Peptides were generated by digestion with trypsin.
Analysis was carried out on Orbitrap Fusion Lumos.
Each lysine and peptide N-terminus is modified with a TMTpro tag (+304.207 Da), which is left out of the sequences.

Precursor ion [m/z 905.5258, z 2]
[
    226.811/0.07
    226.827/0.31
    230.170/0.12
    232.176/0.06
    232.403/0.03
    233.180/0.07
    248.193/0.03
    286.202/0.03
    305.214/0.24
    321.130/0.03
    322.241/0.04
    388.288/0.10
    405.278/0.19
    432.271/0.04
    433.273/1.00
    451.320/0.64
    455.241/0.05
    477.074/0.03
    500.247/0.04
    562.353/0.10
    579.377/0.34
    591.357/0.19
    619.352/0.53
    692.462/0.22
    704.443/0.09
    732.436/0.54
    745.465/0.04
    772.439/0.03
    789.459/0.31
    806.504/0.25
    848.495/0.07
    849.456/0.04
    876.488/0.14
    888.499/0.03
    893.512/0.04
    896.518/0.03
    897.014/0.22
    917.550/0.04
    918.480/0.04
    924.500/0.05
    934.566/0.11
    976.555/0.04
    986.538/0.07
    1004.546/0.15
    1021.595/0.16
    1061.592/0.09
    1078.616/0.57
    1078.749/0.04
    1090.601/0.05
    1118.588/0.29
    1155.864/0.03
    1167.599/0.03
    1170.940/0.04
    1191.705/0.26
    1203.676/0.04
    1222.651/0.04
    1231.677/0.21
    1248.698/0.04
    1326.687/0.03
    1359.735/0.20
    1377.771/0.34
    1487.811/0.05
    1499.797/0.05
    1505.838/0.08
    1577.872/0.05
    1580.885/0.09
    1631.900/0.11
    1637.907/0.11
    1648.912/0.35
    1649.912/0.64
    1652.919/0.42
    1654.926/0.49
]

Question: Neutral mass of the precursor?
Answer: From (m/z − 1.00728) × 2 we get 1809.037 Da.

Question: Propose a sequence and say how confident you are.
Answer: QWLGSQNLQK (near certain)

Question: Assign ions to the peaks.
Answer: y1 +K = 451.320, y2 +Q = 579.377, y3 +L = 692.462, y4 +N = 806.504, y5 +Q = 934.566, y6 +S = 1021.595, y7 +G = 1078.616, y8 +L = 1191.705, y9 +W = 1377.771, b1 +Q = 433.273, b2 +W = 619.352, b3 +L = 732.436, b4 +G = 789.459, b5 +S = 876.488, b6 +Q = 1004.546, b7 +N = 1118.588, b8 +L = 1231.677, b9 +Q = 1359.735, y2-NH3 = 562.353, y7-NH3 = 1061.592, b6-H2O = 986.538, a1 = 405.278, a2 = 591.357, a3 = 704.443, a5 = 848.495, a6 = 976.555, a7 = 1090.601, a8 = 1203.676, precursor-H2O 2+ = 896.518, precursor-NH3 2+ = 897.014, tag ion = 305.214

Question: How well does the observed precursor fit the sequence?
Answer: Referenced to the computed m/z of 905.5270, the error is -1.3 ppm.

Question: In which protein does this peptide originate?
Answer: PilZ domain-containing protein (Bd2524, Q6MK86), residues 215 to 224.

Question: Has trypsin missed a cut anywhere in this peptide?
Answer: The peptide contains none.

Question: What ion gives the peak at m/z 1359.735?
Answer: The ion at m/z 1359.735 is b9, corresponding to the first 9 residues (QWLGSQNLQ), charge 1+.